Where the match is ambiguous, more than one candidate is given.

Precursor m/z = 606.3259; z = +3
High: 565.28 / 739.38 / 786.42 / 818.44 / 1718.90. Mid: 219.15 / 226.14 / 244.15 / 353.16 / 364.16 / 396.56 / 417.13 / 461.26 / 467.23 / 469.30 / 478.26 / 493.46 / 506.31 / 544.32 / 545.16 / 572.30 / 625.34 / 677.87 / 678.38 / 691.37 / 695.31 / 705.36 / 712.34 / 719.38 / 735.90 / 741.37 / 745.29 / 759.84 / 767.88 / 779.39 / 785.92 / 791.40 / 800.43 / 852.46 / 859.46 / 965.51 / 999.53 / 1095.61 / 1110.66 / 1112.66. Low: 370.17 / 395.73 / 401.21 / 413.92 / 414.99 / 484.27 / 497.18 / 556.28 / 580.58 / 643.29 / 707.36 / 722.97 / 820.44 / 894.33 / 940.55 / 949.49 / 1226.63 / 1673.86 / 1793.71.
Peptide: VFTDKNIFLNFSFPK (prob. 99%)
Mods: none; Elemental formula: C89H129N19O22; Calculated monoisotopic mass: 1815.9560 Da; Precursor error: -0.0 ppm; Share of listed intensity explained: 30%; Bonds covered: 9 of 14; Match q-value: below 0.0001; Protein match: DUF983 domain-containing protein (SAMN05444388_101178, A0A1M6RKD0); Measured neutral mass: 1815.956 Da
Identified fragments: 739.38 y6 | 818.44 b7 | 852.46 y7 | 625.34 y5 | 785.92 y13^2 | 999.53 y8 | 705.36 b6 | 219.15 a2 | 859.46 y14^2 | 677.87 y11^2 | 800.43 b7-18 | 478.26 y4 | 965.51 b8 | 401.21 b7-17^2

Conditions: The sample analysed here came from Flavobacterium johnsoniae. Peptides were generated by digestion with trypsin. Analysis was carried out on timsTOF Pro.